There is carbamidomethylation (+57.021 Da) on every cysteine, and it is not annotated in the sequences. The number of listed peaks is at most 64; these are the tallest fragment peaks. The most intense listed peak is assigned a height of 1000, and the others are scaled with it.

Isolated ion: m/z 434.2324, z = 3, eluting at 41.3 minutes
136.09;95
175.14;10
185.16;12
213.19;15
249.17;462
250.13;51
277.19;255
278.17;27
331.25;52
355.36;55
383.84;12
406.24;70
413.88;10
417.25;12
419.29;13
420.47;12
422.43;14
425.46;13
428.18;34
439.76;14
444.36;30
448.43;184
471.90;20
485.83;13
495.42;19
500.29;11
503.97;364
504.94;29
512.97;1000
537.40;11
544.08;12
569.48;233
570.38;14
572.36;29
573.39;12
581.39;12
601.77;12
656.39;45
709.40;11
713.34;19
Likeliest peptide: YLEWHQLGVR (confidence 0.99)
Chemical formula: C61H89N17O15; Theoretical neutral mass: 1299.6724 Da; Precursor mass error: +2.3 ppm; Matched intensity: 86%; Cleavages seen: 7 of 9; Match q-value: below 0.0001; Source protein: Glycosyltransferase (H641_05385, U1FCH4); Protein positions: 117-126; Protein's organism: Cutibacterium granulosum; Observed mass: 1299.675 Da
Assignments: 136.09 is Imm-Y | 249.17 is a2 | 277.19 is b2 | 331.25 is y3 | 355.36 is y6^2 | 406.24 is b3 | 444.36 is y4 | 448.43 is y7^2 | 503.97 is y8-18^2 | 512.97 is y8^2 | 569.48 is y9^2 | 572.36 is y5 | 573.39 is y5 M+1

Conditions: Organism(s): Cutibacterium granulosum DSM 20700. Proteins were cut into peptides with trypsin. Run on Orbitrap Fusion Lumos, fragmented with CID. Fragments were measured at unit resolution, so match them within 0.5 m/z.